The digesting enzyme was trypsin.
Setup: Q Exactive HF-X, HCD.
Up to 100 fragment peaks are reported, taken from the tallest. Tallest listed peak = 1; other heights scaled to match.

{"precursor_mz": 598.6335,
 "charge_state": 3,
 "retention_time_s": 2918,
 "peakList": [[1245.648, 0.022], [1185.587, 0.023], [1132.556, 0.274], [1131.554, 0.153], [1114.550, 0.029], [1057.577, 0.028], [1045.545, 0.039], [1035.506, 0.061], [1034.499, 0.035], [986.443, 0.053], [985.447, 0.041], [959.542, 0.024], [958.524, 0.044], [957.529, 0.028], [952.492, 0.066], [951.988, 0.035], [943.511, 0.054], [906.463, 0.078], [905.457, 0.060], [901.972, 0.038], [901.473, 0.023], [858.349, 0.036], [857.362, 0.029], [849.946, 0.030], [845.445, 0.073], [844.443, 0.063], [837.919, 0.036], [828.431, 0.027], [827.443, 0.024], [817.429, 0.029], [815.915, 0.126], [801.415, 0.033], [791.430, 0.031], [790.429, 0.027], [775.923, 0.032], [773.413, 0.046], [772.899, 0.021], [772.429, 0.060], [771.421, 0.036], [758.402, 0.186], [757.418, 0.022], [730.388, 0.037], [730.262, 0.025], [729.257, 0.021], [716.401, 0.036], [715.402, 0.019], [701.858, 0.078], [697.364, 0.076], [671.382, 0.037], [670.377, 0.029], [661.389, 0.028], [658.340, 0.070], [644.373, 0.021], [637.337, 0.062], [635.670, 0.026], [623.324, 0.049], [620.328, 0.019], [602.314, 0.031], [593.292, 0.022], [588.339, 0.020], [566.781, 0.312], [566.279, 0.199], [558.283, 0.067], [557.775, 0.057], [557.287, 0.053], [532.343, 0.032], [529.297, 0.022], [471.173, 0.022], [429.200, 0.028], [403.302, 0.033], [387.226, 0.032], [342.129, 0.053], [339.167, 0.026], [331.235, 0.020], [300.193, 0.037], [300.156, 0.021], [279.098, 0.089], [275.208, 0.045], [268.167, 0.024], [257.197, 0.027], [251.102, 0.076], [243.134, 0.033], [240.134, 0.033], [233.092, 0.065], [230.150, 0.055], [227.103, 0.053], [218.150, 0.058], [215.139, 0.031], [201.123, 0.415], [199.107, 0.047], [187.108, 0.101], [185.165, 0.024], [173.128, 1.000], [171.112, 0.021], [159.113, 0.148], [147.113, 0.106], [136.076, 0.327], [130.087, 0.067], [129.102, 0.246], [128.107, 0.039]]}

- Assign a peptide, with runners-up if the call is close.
  #1 YDLEARQAMQEQLAK | 98%

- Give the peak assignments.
  y1-H2O = 129.102, y1-NH3 = 130.087, immonium Y = 136.076, y1 = 147.113, y2-NH3 = 201.123, y2 = 218.150, y4++ = 230.150, a2 = 251.102, b2 = 279.098, y3 = 331.235, internal-DLEA = 429.200, y5 = 588.339, y11++ = 637.337, y12++ = 701.858, y6 = 716.401, y13++ = 758.402, y14++ = 815.915